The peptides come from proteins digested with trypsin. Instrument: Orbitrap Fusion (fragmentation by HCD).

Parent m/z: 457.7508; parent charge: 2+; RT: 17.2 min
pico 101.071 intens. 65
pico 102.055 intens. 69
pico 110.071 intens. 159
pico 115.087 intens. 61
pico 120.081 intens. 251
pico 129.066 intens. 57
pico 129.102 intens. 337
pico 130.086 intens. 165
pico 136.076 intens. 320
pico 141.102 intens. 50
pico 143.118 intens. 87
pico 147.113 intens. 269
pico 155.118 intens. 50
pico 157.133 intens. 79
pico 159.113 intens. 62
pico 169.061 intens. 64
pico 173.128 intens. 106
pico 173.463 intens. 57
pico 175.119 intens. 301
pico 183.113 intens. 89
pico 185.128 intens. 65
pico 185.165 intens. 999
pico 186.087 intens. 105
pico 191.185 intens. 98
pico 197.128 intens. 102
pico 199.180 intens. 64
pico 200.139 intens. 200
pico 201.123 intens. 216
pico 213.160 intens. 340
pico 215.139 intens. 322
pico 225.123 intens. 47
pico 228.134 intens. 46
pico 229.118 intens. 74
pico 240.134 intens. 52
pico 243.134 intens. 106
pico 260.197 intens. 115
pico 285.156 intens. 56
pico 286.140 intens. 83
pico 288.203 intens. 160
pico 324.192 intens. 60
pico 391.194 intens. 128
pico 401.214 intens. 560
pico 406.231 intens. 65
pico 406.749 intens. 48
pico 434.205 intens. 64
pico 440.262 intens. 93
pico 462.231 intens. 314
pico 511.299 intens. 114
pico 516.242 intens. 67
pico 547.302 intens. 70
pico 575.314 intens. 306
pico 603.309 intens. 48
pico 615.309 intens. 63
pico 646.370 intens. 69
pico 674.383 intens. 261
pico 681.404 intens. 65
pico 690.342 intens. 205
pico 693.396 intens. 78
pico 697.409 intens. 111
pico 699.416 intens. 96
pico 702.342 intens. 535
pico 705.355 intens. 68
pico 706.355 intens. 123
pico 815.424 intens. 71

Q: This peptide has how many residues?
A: The peptide has 8 residues.

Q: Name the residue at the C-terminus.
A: R (arginine).

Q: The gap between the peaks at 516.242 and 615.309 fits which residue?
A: Observed difference: 99.067. Matching residue: valine (V). Residue mass: 99.068.

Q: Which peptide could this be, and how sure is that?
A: VLSVDPER (almost certain)

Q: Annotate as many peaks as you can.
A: Imm-E 102.055, y1 175.119, a2 185.165, b2 213.160, y3 401.214, y4 516.242, y5 615.309, y6 702.342, y7 815.424

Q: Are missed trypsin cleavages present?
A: Count: 0.

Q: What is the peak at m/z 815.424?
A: Ion y7 is the peak at m/z 815.424: the last 7 residues (LSVDPER), charge 1+.

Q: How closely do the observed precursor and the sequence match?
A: Calc. m/z 457.7507, error +0.2 ppm.